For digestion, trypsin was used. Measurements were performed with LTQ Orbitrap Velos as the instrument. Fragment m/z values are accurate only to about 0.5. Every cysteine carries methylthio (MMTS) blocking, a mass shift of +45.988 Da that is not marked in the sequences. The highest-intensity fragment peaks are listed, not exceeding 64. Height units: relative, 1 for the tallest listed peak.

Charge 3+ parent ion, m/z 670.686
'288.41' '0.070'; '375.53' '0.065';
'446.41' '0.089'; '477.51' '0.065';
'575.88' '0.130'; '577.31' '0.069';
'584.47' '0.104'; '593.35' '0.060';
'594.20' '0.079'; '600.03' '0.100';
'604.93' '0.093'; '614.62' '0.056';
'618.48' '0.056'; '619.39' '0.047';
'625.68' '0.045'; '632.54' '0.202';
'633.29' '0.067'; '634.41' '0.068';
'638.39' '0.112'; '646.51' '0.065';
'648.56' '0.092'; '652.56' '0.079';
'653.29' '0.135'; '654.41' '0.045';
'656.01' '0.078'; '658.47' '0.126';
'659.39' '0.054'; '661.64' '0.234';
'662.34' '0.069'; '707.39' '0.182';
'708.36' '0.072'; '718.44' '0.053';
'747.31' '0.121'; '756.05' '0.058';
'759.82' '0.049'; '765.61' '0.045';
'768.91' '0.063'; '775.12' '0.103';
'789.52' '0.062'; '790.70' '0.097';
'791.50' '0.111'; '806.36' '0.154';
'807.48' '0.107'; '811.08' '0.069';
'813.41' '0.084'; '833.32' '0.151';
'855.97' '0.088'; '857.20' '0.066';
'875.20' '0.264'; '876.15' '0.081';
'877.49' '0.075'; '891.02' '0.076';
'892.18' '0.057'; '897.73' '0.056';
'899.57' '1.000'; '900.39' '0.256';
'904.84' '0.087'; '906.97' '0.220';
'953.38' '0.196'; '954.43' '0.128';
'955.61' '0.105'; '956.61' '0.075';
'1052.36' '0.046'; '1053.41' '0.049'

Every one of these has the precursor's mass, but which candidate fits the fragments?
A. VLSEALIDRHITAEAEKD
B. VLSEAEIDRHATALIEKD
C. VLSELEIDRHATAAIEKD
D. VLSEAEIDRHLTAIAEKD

Option D. Tally of matched b and y ions: 9 for A, 12 for B, 10 for C and 16 for D.

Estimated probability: 99%
Fragment ions: 646.51: y(6), 747.31: y(7), 577.31: y(10) 2+, 756.05: y(13) 2+, 791.50: y(14) 2+, 855.97: y(15) 2+, 899.57: y(16) 2+, 600.03: y(16) 3+, 575.88: b(10) 2+, 632.54: b(11) 2+, 718.44: b(13) 2+, 775.12: b(14) 2+, 875.20: b(16) 2+